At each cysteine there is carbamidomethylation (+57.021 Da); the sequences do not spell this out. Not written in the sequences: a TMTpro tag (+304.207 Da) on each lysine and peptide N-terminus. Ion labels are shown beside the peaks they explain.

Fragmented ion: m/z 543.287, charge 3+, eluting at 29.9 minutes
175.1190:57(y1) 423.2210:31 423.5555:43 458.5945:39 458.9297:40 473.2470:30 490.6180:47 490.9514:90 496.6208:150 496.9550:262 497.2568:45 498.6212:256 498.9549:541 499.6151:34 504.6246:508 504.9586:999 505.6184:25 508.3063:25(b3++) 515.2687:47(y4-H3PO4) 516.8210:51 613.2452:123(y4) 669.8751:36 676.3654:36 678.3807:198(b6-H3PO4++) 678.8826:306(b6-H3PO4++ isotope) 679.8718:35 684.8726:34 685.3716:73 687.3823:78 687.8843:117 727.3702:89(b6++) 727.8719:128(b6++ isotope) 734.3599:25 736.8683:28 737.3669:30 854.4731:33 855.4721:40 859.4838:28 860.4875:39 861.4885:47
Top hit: YKDS[+79.9663]RDR
Chance of being right: 90%
PTMs: phosphorylation on S4
Bonds covered: 2 of 6
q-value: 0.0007

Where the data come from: The material is from Plasmodium falciparum 3D7. Recorded for this sample: strain: 3D7; material: schizonts; treatment: compound 2 for 2 h then washout for 15 min; extract: phosphopeptides (SMOAC TiO2 and Fe-NTA), high pH reversed-phase fraction; tmt mix: PKG-GFP control, pkg T695A and pkg T695E lines (rapamycin treated), 3 biological x 2 technical replicates; fraction: 4. The digest was prepared with trypsin. Instrument = Orbitrap Eclipse; fragmentation = CID.